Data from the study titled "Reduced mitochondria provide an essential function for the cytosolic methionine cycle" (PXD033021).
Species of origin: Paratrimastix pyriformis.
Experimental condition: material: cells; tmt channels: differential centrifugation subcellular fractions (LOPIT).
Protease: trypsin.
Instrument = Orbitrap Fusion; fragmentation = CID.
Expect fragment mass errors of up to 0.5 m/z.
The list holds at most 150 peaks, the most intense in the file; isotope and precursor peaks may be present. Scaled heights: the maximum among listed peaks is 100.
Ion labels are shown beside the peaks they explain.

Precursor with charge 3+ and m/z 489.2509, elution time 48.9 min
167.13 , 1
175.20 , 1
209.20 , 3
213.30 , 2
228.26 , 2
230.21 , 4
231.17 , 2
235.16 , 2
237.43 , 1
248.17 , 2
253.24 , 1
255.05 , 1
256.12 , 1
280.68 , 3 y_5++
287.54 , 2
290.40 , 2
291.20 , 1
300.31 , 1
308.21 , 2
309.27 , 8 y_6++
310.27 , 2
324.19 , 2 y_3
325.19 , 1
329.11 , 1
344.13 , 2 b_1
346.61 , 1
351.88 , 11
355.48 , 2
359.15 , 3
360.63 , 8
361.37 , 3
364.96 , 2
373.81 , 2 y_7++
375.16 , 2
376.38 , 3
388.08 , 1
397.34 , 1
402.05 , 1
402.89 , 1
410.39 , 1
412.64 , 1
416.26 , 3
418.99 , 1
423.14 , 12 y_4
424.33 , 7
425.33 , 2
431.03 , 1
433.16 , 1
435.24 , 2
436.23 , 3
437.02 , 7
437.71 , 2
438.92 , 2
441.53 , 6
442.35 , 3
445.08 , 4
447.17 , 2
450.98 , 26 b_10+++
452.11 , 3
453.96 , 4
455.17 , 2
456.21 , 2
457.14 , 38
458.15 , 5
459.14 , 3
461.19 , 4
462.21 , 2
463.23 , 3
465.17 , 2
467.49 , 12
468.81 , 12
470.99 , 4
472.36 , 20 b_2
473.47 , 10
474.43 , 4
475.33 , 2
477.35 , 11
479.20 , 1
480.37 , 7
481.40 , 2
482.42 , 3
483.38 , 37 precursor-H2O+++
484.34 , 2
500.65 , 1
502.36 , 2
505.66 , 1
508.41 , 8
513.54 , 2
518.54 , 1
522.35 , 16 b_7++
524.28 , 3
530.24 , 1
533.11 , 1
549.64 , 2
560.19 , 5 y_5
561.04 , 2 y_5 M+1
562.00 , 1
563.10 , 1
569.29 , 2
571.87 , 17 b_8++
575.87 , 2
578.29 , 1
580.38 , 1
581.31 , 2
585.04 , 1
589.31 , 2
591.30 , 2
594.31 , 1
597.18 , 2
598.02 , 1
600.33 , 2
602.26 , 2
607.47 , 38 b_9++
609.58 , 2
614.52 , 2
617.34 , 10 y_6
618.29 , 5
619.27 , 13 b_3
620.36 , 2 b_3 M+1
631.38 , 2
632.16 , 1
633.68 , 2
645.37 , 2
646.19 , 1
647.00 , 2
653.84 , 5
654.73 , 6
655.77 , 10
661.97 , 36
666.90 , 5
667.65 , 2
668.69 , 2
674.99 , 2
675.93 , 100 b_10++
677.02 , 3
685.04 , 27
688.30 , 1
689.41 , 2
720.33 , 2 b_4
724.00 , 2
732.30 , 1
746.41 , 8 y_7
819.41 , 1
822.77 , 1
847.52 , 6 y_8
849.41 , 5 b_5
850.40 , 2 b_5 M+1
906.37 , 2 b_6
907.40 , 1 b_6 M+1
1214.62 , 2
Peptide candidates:
* [TMT6plex]-NQFTEGHVAHP | 99%
Molecular formula: C62[13C]4H97N18[15N]O19; Backbone bonds with an ion: 10 of 10; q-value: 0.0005; Protein match: Ribosomal protein L37 (PAPYR_5387, A0ABQ8UJ75); Protein's organism: Paratrimastix pyriformis; Residues the ladder does not order: none